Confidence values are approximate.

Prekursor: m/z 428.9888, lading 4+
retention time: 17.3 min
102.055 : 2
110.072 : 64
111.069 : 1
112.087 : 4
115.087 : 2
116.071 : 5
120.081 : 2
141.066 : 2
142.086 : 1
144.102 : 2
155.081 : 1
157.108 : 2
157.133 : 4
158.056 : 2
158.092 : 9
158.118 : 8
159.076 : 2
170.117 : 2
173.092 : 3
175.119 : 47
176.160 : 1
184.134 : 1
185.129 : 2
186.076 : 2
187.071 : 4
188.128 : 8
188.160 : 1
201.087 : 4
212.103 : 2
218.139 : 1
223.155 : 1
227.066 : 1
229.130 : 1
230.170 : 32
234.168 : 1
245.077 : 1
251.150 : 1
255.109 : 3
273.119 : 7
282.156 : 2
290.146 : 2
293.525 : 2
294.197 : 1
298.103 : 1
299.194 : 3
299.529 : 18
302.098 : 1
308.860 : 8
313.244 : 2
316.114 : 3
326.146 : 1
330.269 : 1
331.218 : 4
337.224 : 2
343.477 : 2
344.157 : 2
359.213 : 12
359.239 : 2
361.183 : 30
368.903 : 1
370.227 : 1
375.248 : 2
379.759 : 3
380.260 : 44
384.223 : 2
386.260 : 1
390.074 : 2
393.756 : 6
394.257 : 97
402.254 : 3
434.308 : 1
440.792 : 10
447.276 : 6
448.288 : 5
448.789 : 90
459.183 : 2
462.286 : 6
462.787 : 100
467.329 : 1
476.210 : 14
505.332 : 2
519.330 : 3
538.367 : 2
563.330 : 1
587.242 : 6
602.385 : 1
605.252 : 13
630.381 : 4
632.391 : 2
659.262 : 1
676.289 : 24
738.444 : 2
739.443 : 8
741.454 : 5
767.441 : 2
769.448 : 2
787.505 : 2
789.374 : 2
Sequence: (+229.16)-EAK(+229.16)HIAEDADR
Probability: 99%
Mods: a TMT 6/10/11-plex tag on the N-terminus and a TMT 6/10/11-plex tag on K3
Share of listed intensity explained: 64%
Cleavages seen: 9 of 10
Organism: Mus musculus
Neutral mass: 1711.926 Da
What each peak is: 175.119: y1, 290.146: y2, 361.183: y3, 476.210: y4, 605.252: y5, 676.289: y6, 789.374: y7, 359.213: b1, 787.505: b3, 394.257: b3^2, 462.787: b4^2, 308.860: b4^3, 519.330: b5^2, 157.108: y1-H2O, 158.092: y1-NH3, 273.119: y2-NH3, 344.157: y3-NH3, 459.183: y4-NH3, 587.242: y5-H2O, 659.262: y6-NH3, 331.218: a1, 402.254: a2, 157.133: IA-CO internal, 159.076: DA-CO internal, 173.092: AE-CO internal, 185.129: IA internal, 187.071: DA internal, 201.087: AE internal, 223.155: HI-CO internal, 227.066: ED-H2O internal, 245.077: ED internal, 251.150: HI internal, 298.103: AED-H2O internal, 302.098: DAD internal, 316.114: AED internal, 102.055: immonium E, 110.072: immonium H, 112.087: immonium R-NH3, 230.170: tag ion

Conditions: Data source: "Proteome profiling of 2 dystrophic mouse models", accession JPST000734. The sample analysed here came from Mus musculus. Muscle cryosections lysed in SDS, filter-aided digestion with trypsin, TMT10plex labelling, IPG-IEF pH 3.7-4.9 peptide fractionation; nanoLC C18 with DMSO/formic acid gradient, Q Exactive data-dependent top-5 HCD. enzyme=trypsin. Instrument: Q Exactive, HCD.